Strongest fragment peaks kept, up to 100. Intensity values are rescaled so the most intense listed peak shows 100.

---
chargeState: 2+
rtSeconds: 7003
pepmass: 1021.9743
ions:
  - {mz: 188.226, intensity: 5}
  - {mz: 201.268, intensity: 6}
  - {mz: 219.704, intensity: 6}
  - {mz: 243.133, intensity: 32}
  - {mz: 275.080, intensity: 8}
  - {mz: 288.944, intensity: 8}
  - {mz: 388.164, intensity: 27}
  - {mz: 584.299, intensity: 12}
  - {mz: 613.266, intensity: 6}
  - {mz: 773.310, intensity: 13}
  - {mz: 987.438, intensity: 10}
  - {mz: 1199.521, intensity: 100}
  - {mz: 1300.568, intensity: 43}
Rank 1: LEIC[Carbamidomethyl]NLTPDTLTC[Carbamidomethyl]DSYK
Certainty: strong
Could also be: none
Mods: carbamidomethylation on C4 and carbamidomethylation on C13
Formula: C86H139N21O32S2
Theoretical neutral mass: 2041.9336 Da
Precursor error: +0.2 ppm
Explained intensity: 87%
Bonds covered: 5 of 16
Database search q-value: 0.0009
Neutral mass: 2041.934 Da
Interpreted peaks:
243.133: b2
275.080: internal-C[Carbamidomethyl]N
388.164: internal-IC[Carbamidomethyl]N
613.266: b5-NH3
773.310: y6
987.438: y8
1199.521: y10
1300.568: y11

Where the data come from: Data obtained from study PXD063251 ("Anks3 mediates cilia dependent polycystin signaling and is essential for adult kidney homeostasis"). The analysed material came from Mus musculus. Sample details: strain: Pkd1 flox/flox; Pax8rtTA; TetOCre; material: primary kidney cell culture; extract: anti-Anks3 immunoprecipitate, 75 kDa gel band. Cleaved with trypsin. Mass spectrometer: Q Exactive Plus.